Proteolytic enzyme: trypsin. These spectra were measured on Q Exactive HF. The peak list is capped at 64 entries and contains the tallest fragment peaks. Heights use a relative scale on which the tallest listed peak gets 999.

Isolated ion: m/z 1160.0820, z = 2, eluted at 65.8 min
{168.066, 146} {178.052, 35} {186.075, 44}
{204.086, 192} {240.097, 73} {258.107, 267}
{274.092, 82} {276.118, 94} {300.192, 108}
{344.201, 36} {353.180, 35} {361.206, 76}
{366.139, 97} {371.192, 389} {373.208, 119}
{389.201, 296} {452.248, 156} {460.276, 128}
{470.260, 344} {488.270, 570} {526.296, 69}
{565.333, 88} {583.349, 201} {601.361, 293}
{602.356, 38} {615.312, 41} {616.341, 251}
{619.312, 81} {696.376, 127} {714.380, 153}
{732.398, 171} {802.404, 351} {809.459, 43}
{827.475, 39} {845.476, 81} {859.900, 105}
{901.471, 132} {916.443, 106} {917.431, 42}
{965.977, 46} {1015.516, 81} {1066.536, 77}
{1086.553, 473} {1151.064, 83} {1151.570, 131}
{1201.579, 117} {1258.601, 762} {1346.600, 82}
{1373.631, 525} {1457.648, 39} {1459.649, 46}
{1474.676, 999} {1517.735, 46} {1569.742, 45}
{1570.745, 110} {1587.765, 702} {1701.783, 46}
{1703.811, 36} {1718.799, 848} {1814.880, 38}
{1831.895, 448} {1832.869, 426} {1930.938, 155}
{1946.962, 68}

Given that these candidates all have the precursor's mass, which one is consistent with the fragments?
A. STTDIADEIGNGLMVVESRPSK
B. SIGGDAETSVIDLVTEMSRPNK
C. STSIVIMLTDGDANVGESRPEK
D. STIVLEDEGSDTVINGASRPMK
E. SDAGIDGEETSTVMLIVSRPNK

Selected: C, STSIVIMLTDGDANVGESRPEK. Per candidate, the matched b and y ions number 4 for A, 4 for B, 26 for C, 0 for D and 1 for E.

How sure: very high, 99%
Ion assignments:
- 258.11: b3-H2O
- 276.12: b3
- 300.19: int. SIV
- 344.20: int. VIM
- 361.21: a4
- 371.19: b4-H2O
- 373.21: y3
- 389.20: b4
- 460.28: a5
- 470.26: b5-H2O
- 488.27: b5
- 583.35: b6-H2O
- 601.36: b6
- 616.34: y5
- 714.38: b7-H2O
- 732.40: b7
- 802.40: y7
- 827.48: b8-H2O
- 845.48: b8
- 859.90: y16^2+
- 901.47: y8
- 916.44: y17^2+
- 965.98: y18^2+
- 1015.52: y9
- 1086.55: y10
- 1151.06: precursor-H2O^2+
- 1151.57: precursor-NH3^2+
- 1201.58: y11
- 1258.60: y12
- 1373.63: y13
- 1457.65: y14-NH3
- 1474.68: y14
- 1517.74: b15
- 1569.74: y15-H2O
- 1570.75: y15-NH3
- 1587.77: y15
- 1701.78: y16-NH3
- 1703.81: b17
- 1718.80: y16
- 1831.90: y17
- 1930.94: y18
- 1946.96: b19